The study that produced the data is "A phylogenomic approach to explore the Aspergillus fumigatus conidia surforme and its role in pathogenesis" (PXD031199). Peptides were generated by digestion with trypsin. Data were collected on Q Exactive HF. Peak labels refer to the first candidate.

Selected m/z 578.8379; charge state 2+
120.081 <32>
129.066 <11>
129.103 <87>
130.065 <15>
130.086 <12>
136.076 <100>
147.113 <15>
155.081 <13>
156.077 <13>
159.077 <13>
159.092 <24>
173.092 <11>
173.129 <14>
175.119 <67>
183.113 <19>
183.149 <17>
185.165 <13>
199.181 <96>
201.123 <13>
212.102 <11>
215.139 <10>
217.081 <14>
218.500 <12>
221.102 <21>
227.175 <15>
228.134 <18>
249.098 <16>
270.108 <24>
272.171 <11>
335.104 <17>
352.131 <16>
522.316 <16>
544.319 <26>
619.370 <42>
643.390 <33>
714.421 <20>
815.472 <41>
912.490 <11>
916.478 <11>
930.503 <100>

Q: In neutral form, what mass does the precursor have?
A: Using (m/z − 1.00728) × 2, the mass is 1155.661 Da.

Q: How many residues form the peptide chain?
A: Number of residues: 10.

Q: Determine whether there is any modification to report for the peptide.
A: Negative.

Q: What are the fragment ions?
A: 175.119 -> y1 +R, 544.319 -> y4 +QQI, 643.390 -> y5 +V, 714.421 -> y6 +A, 815.472 -> y7 +T, 930.503 -> y8 +D, 227.175 -> b2 +LI, 912.490 -> y8-18, 199.181 -> a2

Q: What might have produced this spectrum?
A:
* LIDTAVQQIR, 0.99

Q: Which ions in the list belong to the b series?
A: b2.

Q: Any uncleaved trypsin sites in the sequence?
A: It has none.